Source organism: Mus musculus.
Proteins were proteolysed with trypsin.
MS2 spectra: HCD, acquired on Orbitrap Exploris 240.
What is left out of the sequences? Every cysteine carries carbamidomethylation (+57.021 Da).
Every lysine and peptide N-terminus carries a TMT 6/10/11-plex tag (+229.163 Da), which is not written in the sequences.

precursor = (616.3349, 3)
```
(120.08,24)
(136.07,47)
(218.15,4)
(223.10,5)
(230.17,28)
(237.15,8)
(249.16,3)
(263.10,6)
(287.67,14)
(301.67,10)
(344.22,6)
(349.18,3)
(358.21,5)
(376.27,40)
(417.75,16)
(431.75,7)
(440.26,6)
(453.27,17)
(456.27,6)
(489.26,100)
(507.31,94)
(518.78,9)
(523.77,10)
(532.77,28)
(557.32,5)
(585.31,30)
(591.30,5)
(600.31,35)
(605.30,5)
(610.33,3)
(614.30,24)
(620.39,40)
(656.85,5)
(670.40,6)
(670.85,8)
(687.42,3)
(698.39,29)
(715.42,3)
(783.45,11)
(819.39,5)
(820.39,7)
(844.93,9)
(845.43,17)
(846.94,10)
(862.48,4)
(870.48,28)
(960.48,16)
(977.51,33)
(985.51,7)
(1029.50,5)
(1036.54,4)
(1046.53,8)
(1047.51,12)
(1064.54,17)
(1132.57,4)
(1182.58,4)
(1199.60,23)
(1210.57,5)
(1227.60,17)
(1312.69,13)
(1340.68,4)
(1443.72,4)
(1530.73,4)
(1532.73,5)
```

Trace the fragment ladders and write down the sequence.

The neutral mass calculated from the precursor m/z 616.3349 and charge 3+ is 1845.983 Da.

y series, C-terminal residue first, counted from water plus a proton (19.018):
y1 376.27: +357.25 = K(+229.16)
y2 507.31: +131.04 = M
y3 620.39: +113.08 = L/I
y4 783.45: +163.06 = Y
y5 870.48: +87.03 = S
y6 985.51: +115.03 = D
y7 1132.57: +147.06 = F
Step from the final y ion to the whole peptide (MH+): 714.42 = a gap, left open

For the b series, read from the N-terminus and start from a proton (1.007):
b? 715.42: +714.41 = a gap, left open
b? 862.48: +147.06 = F
b? 977.51: +115.03 = D
b? 1064.54: +87.03 = S
b? 1227.60: +163.06 = Y
b? 1340.68: +113.08 = L/I
What is left from the last b ion to MH+ less water: 488.30 = maybe K(+229.16) + M; order not shown

That gives <714.41>FDSYLMK; these steps do not settle the rest. L stands for leucine or isoleucine, which have the same mass.

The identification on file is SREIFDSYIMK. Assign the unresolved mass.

- (tmt)-SREI: calculated 714.423, observed 714.41
Its calculated mass is 1846.006 Da, and the precursor gives 1845.983.

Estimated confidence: high, 99%
Peaks accounted for: [(120.08, "imm F"), (136.07, "imm Y"), (230.17, "intact tag"), (237.15, "b2^2+"), (263.10, "FD internal"), (301.67, "b3^2+"), (358.21, "b4^2+"), (376.27, "y1"), (431.75, "b5^2+"), (456.27, "b2-17"), (489.26, "b6^2+"), (507.31, "y2"), (523.77, "b7-18^2+"), (532.77, "b7^2+"), (585.31, "b3-17"), (605.30, "b8-18^2+"), (610.33, "precursor-18^3+"), (614.30, "b8^2+"), (620.39, "y3"), (670.85, "b9^2+"), (687.42, "a4"), (698.39, "b4-17"), (715.42, "b4"), (783.45, "y4"), (862.48, "b5"), (870.48, "y5"), (960.48, "b6-17"), (977.51, "b6"), (985.51, "y6"), (1036.54, "a7"), (1046.53, "b7-18"), (1047.51, "b7-17"), (1064.54, "b7"), (1132.57, "y7"), (1199.60, "a8"), (1210.57, "b8-17"), (1227.60, "b8"), (1312.69, "a9"), (1340.68, "b9")]